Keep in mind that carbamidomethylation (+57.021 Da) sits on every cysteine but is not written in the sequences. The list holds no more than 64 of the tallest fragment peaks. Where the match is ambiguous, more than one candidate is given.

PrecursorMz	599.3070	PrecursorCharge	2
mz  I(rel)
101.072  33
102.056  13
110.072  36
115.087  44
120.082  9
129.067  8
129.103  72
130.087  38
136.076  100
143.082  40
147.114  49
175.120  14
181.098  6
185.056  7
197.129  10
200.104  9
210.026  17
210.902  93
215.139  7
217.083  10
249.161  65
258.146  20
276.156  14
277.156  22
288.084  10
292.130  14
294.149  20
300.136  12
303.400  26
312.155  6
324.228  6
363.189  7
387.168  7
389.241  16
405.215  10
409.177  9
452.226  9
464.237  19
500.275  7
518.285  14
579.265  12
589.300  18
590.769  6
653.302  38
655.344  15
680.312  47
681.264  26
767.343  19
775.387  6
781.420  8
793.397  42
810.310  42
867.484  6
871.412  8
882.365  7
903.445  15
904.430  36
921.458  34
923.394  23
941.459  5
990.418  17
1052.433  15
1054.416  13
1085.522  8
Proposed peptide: LYQITDTSEK
Probability correct: 99%
Alternatives: none
PTMs: none
Molecular formula: C52H84N12O20
Explained intensity: 45%
Bonds covered: 8 of 9
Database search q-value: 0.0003
Measured neutral mass: 1196.599 Da
Annotated peaks: Imm-Q 101.072; Imm-E 102.056; y(1)-H2O 129.103; y(1)-NH3 130.087; Imm-Y 136.076; y(1) 147.114; a(2) 249.161; y(2)-H2O 258.146; y(2) 276.156; b(2) 277.156; y(3) 363.189; b(3) 405.215; y(8)-H2O++ 452.226; y(4) 464.237; y(5) 579.265; y(6) 680.312; y(7)-H2O 775.387; y(7) 793.397; y(8)-H2O 903.445; y(8) 921.458

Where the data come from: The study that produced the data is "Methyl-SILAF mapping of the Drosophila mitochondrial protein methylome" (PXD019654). Taxonomy: Drosophila melanogaster. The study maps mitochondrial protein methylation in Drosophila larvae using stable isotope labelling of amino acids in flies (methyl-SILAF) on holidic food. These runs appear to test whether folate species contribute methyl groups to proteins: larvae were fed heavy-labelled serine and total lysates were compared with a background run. Cleavage enzyme: trypsin. Fragmentation was done with HCD.